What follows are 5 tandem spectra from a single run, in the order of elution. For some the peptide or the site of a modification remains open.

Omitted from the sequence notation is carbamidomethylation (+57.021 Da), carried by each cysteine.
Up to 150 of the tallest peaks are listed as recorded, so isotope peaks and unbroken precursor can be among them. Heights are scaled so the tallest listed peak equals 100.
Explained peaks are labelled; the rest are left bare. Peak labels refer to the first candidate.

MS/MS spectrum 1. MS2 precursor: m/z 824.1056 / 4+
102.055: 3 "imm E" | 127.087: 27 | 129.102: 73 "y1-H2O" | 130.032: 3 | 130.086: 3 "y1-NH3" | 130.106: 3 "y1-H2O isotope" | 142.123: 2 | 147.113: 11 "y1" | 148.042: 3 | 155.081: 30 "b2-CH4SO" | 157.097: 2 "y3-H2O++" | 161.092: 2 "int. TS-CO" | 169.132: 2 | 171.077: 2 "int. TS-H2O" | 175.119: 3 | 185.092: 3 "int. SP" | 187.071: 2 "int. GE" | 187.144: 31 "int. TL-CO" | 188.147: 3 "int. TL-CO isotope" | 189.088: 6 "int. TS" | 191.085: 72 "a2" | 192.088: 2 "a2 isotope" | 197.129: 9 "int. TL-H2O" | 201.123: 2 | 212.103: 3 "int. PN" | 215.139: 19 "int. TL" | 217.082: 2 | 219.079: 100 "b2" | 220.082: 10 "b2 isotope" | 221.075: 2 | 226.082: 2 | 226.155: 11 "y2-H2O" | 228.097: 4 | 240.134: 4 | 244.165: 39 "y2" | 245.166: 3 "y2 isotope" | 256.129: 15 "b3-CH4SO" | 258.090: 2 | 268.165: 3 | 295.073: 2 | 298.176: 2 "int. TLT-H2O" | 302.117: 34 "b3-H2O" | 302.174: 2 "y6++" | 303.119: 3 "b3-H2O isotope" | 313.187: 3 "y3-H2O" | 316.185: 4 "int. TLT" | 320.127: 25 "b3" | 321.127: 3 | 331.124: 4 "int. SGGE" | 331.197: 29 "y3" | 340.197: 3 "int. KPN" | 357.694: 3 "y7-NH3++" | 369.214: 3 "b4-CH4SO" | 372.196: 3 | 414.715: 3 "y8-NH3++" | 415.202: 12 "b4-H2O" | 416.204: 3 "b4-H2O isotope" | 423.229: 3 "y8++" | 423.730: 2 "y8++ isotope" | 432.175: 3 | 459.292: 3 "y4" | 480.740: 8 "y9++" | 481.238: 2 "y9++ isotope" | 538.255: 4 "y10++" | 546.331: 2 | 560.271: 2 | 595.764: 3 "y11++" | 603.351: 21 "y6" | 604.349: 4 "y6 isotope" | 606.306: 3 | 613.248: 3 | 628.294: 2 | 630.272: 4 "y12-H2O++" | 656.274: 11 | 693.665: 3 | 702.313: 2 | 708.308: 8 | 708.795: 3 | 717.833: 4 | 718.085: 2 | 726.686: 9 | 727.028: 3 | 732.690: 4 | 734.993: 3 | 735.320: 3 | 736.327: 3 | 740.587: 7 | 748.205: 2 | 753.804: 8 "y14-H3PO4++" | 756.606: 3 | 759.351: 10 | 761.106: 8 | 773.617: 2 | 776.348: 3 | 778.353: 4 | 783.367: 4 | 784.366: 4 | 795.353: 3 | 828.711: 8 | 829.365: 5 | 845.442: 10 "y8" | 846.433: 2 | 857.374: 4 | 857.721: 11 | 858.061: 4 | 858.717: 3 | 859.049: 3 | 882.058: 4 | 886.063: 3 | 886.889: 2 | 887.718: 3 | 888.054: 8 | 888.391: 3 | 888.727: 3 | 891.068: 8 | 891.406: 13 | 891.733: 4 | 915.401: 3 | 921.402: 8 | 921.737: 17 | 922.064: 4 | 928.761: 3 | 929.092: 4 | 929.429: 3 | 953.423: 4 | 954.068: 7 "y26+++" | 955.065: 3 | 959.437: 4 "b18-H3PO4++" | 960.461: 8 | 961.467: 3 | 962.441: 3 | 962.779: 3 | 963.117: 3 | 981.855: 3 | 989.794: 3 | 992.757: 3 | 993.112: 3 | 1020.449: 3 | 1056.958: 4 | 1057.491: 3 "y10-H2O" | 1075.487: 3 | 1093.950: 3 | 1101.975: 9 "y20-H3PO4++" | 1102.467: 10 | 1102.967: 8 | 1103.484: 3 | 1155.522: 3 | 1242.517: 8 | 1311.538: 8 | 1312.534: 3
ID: M(+15.99)ATLTSGGEKPNKDLES(+79.97)CSDDDNQGSKSPK picked at isotope +1 [medium, 65%]; alternatively M(+15.99)ATLTSGGEKPNKDLESCS(+79.97)DDDNQGSKSPK picked at isotope +1 [very low, 35%]

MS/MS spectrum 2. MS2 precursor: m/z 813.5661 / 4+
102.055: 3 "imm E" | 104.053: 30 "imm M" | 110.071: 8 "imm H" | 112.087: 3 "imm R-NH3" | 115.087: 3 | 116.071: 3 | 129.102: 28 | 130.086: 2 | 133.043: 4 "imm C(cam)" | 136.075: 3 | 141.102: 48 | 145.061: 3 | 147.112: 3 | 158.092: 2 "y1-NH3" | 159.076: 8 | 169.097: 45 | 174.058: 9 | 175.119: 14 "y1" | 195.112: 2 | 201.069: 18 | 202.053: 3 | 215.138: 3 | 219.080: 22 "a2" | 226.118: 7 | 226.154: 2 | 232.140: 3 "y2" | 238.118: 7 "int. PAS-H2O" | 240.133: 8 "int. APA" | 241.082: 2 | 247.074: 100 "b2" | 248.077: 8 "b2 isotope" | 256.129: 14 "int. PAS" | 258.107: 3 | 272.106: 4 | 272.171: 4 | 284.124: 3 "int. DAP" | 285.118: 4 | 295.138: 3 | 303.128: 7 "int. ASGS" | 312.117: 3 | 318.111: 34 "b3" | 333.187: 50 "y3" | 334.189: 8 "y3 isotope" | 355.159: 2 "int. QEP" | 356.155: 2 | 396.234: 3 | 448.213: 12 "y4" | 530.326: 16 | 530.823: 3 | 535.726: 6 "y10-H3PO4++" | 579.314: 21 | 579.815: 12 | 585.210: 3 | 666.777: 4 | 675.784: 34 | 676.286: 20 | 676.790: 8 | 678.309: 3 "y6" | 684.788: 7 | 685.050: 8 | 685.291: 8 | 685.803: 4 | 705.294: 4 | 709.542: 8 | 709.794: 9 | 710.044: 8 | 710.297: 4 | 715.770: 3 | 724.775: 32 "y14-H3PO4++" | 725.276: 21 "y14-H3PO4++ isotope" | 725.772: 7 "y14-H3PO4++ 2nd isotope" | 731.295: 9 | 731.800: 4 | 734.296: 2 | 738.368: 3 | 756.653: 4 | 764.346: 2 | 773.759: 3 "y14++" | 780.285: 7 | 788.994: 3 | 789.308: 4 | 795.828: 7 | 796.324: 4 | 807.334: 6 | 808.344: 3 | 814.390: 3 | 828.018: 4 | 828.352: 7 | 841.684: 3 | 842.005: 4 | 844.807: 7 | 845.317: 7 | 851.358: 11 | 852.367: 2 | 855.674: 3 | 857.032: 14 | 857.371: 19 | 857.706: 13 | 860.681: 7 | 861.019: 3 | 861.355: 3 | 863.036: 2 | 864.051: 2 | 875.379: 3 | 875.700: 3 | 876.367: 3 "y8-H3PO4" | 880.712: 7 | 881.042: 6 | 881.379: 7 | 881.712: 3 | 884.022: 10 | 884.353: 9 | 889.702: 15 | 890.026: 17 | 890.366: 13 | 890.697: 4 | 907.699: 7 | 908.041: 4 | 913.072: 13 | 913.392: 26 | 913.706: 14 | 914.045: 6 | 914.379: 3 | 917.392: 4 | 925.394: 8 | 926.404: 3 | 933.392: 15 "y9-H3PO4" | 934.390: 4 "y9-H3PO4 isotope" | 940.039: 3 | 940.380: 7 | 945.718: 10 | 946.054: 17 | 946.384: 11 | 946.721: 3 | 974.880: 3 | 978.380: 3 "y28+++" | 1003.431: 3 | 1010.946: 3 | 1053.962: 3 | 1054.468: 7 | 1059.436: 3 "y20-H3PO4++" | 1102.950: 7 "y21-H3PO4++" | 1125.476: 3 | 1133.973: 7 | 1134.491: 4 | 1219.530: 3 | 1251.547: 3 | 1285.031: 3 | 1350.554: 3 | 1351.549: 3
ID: MDAPASGSACSGLNKQEPGGS(+79.97)HGS(+79.97)ETEDTGR picked at isotope +1 [medium, 80%]; alternatively MDAPASGSACSGLN(+0.98)KQEPGGS(+79.97)HGS(+79.97)ETEDTGR [very low, 10%]

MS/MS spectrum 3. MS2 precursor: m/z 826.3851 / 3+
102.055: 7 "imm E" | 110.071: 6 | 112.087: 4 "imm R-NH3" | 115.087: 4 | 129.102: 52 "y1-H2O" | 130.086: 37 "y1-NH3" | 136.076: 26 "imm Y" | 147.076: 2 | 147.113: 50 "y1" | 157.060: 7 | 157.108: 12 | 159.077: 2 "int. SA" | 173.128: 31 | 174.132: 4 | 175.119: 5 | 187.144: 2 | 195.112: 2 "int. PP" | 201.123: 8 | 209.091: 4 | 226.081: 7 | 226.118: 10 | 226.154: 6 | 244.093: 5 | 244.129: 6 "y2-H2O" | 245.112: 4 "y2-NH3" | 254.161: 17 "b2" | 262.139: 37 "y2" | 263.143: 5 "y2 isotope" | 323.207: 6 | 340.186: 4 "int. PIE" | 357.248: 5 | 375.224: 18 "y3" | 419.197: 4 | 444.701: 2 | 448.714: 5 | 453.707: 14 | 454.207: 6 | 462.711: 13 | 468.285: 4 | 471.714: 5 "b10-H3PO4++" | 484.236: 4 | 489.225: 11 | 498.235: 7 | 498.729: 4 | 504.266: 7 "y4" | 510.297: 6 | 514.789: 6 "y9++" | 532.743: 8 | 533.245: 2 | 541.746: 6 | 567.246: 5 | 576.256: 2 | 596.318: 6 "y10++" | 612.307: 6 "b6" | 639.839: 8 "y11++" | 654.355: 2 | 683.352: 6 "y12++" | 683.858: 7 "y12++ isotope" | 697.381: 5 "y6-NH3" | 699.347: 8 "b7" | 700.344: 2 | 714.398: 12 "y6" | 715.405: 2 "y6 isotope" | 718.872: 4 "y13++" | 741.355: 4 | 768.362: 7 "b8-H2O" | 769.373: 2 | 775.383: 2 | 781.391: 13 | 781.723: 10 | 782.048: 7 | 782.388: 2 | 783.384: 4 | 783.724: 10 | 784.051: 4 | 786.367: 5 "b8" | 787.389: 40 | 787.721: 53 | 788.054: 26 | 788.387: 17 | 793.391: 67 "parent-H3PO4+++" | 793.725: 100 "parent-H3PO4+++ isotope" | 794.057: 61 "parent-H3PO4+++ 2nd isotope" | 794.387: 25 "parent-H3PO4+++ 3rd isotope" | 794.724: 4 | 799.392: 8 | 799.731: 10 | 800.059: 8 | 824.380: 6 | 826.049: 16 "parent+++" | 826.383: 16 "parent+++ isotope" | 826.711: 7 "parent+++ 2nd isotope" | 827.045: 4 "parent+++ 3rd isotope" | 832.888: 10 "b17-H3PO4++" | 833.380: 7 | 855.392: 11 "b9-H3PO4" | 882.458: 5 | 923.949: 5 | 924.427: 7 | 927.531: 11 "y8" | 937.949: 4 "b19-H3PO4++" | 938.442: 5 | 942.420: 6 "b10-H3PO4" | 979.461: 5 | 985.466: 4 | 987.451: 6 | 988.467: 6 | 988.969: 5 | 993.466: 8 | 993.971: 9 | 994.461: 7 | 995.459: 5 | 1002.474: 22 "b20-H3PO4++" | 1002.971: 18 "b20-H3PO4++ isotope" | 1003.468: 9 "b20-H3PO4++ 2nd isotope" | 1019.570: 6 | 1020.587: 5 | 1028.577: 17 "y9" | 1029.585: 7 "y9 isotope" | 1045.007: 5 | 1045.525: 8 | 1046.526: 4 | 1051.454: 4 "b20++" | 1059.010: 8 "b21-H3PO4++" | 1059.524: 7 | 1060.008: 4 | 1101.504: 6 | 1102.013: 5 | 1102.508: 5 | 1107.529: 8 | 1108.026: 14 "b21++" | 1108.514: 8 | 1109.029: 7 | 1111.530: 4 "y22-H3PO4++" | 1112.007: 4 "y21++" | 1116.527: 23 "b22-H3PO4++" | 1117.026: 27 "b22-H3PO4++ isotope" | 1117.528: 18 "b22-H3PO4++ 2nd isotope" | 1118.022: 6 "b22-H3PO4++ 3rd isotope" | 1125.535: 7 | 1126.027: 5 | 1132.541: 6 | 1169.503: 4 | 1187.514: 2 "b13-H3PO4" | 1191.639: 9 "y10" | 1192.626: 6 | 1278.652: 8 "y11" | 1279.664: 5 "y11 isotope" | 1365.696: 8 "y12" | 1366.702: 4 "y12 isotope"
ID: RPPSSSSSS(+79.97)SASSYTGRPIELDK picked at isotope +1 [low, 50%]; alternatively RPPSSSSSSS(+79.97)ASSYTGRPIELDK picked at isotope +1 [low, 40%]; alternatively RPPSSSSS(+79.97)SSASSYTGRPIELDK picked at isotope +1 [very low, 10%]

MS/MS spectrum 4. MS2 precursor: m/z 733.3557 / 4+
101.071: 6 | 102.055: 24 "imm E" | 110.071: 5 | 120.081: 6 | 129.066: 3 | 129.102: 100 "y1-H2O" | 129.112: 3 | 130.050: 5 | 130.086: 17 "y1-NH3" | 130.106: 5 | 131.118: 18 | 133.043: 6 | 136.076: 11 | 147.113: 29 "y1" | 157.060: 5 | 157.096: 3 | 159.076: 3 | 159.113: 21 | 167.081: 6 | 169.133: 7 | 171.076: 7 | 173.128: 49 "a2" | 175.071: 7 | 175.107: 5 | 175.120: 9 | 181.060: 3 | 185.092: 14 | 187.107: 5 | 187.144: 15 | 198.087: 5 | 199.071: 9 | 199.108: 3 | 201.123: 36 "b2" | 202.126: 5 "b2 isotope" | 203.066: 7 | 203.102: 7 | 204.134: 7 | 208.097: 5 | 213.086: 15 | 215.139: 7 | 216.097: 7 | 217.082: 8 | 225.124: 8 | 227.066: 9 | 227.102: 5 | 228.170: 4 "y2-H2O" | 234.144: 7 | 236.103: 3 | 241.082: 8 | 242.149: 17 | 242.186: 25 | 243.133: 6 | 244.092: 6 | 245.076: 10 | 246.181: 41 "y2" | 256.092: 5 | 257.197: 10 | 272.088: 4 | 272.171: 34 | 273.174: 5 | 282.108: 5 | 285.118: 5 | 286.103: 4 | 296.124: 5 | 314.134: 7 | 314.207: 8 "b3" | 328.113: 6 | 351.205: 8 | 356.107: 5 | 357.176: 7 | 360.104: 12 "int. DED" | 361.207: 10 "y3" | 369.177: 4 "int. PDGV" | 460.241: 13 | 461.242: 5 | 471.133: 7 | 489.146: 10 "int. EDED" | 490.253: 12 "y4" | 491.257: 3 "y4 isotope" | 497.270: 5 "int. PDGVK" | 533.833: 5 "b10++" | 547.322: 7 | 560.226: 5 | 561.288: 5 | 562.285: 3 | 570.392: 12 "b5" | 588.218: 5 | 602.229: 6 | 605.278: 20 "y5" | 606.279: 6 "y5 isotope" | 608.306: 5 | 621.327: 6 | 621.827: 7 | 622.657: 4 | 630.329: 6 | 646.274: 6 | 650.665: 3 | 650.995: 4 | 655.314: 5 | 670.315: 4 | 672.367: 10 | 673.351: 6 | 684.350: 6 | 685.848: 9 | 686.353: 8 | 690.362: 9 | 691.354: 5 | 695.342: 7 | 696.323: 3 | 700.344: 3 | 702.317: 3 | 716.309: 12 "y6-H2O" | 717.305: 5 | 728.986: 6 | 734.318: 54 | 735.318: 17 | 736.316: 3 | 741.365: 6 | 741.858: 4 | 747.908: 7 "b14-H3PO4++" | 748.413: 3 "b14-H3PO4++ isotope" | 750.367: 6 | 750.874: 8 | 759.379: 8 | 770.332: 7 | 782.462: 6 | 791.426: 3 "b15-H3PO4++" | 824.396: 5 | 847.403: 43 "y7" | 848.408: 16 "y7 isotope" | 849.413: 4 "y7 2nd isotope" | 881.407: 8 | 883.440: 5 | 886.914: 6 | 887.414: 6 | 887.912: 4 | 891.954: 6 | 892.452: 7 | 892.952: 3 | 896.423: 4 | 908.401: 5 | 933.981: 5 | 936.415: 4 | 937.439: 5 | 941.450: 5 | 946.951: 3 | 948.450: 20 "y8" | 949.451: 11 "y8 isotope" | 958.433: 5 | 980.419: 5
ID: SLLKKPDGVKES(+79.97)TESSNTTIEDEDVK picked at isotope +1 [low, 45%]; alternatively SLLKKPDGVKEST(+79.97)ESSNTTIEDEDVK picked at isotope +1 [very low, 25%]; alternatively SLLKKPDGVKESTES(+79.97)SNTTIEDEDVK picked at isotope +1 [very low, 15%]; alternatively SLLKKPDGVKESTESS(+79.97)NTTIEDEDVK picked at isotope +1 [very low, 10%]

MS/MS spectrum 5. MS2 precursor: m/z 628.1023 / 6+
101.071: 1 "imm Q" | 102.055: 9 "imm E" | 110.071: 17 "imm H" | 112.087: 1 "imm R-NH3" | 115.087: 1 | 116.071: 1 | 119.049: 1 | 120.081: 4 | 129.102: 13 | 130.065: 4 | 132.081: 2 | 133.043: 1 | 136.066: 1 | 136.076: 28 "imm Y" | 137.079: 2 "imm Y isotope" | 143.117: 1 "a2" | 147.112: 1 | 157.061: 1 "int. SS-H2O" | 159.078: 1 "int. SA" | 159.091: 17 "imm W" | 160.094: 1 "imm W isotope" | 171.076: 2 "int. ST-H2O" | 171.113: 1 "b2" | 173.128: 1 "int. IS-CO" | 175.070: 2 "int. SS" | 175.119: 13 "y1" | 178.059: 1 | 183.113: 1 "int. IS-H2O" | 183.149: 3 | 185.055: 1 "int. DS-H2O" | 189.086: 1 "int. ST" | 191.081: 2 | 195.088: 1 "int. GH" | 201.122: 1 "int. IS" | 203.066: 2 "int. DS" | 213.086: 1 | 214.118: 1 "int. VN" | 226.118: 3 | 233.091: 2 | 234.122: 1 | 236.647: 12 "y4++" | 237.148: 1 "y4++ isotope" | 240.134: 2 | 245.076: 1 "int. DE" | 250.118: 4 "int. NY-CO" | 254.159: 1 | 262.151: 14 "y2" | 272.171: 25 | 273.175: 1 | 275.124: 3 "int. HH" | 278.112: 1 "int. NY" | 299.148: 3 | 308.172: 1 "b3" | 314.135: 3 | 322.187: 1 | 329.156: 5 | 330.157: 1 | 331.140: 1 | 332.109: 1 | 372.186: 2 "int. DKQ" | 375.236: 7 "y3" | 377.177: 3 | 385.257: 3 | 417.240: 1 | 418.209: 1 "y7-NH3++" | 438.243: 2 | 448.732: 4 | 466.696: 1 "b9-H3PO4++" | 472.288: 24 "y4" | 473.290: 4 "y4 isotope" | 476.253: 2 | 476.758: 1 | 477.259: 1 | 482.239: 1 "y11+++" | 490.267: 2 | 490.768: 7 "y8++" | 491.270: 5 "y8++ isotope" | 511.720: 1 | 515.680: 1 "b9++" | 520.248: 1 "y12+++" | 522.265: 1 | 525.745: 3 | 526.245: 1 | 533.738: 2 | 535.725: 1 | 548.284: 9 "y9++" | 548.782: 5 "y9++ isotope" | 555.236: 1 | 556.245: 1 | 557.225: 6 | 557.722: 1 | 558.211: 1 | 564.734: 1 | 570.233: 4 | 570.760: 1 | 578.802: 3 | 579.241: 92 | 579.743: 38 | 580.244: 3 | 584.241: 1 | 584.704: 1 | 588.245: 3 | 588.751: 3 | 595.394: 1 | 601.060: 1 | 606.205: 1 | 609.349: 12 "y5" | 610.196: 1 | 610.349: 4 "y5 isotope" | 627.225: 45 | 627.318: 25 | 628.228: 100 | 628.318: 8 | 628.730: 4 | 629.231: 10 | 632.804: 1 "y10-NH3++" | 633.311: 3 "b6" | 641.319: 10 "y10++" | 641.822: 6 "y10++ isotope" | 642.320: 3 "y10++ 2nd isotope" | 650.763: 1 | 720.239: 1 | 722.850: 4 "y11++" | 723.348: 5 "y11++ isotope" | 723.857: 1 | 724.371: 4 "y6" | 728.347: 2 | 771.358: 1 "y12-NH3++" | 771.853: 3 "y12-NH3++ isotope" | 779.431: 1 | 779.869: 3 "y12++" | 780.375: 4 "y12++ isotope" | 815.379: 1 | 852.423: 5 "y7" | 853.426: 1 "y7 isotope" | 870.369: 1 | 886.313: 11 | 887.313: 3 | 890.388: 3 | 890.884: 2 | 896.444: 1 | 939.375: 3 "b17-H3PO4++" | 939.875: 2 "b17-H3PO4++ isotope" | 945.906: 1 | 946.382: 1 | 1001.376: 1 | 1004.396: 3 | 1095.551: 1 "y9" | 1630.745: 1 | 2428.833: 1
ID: IGHHSTS(+79.97)DDSSAYRS(+79.97)VDEVNYWDKQDHPISR picked at isotope +2 [very low, 25%]; alternatively IGHHSTS(+79.97)DDS(+79.97)SAYRSVDEVNYWDKQDHPISR picked at isotope +2 [very low, 15%]; alternatively IGHHSTS(+79.97)DDSS(+79.97)AYRSVDEVNYWDKQDHPISR picked at isotope +2 [very low, 10%]; alternatively IGHHSTS(+79.97)DDSSAY(+79.97)RSVDEVNYWDKQDHPISR picked at isotope +2 [very low, 10%]

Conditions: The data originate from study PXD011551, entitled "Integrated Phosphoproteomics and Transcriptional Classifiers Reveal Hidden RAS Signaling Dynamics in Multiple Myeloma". The sample derives from Homo sapiens. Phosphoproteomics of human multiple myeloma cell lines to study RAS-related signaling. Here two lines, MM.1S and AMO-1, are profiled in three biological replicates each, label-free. Sample details: health: multiple myeloma; strain: AMO-1; extract: phosphopeptide enrichment (Fe3+-IMAC). Proteolytic enzyme: trypsin. Instrument = Q Exactive Plus; fragmentation = HCD.